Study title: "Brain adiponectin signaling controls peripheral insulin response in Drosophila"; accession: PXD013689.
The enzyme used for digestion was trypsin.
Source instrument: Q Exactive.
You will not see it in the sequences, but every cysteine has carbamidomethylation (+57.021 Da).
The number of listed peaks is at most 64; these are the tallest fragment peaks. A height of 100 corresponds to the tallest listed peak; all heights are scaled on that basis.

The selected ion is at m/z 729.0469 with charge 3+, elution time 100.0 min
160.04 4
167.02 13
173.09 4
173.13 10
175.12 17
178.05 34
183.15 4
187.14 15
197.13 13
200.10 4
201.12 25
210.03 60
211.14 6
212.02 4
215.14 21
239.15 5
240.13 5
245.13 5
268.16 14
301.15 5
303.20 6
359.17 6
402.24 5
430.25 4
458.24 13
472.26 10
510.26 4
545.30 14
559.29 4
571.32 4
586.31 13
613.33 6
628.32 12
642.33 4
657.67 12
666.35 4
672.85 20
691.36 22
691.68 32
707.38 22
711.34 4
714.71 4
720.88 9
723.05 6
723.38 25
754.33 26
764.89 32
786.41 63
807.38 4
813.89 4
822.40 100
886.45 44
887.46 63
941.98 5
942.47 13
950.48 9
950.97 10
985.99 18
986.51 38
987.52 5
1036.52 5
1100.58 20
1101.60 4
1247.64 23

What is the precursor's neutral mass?
From (m/z − 1.00728) × 3 we get 2184.119 Da.

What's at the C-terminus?
R, arginine.

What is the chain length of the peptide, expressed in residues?
18 residues in total.

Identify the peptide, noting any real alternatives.
LTAQKN[Deamidated]DLENQLRDIQER (99%)

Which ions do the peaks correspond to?
m/z 822.40: y13++
m/z 886.45: y14++
m/z 691.68: y17+++ isotope
m/z 764.89: y12++
m/z 723.38: p-NH3+++
m/z 707.38: y11++
m/z 691.36: y17+++
m/z 215.14: b2
m/z 175.12: y1
m/z 187.14: a2
m/z 545.30: y4
m/z 268.16: b3-H2O
m/z 197.13: b2-H2O
m/z 586.31: y9++
m/z 657.67: y16+++
m/z 950.48: y15++
m/z 723.05: p-H2O+++
m/z 1036.52: y17++
m/z 301.15: internal TAQ
m/z 813.89: y13-NH3++